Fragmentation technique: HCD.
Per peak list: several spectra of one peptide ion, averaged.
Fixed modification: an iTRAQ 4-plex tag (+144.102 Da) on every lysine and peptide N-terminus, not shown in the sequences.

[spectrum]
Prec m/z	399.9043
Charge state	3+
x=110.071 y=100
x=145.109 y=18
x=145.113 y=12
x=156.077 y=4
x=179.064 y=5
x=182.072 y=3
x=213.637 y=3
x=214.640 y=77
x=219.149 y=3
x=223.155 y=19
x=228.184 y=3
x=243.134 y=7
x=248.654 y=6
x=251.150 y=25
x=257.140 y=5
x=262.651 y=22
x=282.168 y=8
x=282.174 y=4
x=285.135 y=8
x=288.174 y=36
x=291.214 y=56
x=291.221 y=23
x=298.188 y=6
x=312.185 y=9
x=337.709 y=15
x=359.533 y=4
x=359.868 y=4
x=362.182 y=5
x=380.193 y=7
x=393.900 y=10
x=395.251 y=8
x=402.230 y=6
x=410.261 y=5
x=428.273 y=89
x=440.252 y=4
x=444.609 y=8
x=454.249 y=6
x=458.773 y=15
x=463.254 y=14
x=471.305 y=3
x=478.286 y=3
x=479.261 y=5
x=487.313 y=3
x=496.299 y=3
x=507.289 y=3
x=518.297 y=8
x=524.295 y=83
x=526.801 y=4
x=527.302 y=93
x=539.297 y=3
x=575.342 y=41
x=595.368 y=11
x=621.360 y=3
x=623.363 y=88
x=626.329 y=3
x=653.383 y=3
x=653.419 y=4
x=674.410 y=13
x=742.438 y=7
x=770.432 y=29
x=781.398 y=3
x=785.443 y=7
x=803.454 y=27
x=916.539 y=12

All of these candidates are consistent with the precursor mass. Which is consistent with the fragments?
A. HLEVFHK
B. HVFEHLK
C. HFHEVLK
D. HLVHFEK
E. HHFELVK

Option A. Tally of matched b and y ions: 19 for A, 5 for B, 5 for C, 8 for D and 5 for E.

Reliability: near certain, 99%
Ion assignments: imm. H at 110.071, whole tag at 145.109, y2²⁺ at 214.640, internal LE at 243.134, internal FH-CO at 257.140, b3²⁺ at 262.651, b1 at 282.168, internal FH at 285.135, y3²⁺ at 288.174, y1 at 291.214, b4²⁺ at 312.185, y4²⁺ at 337.709, p-H2O³⁺ at 393.900, b2 at 395.251, y5²⁺ at 402.230, y2-H2O at 410.261, y2 at 428.273, b6²⁺ at 454.249, y6²⁺ at 458.773, a3 at 496.299, b3 at 524.295, y3 at 575.342, a4 at 595.368, b4 at 623.363, y4 at 674.410, a5 at 742.438, b5 at 770.432, y5-H2O at 785.443, y5 at 803.454, y6 at 916.539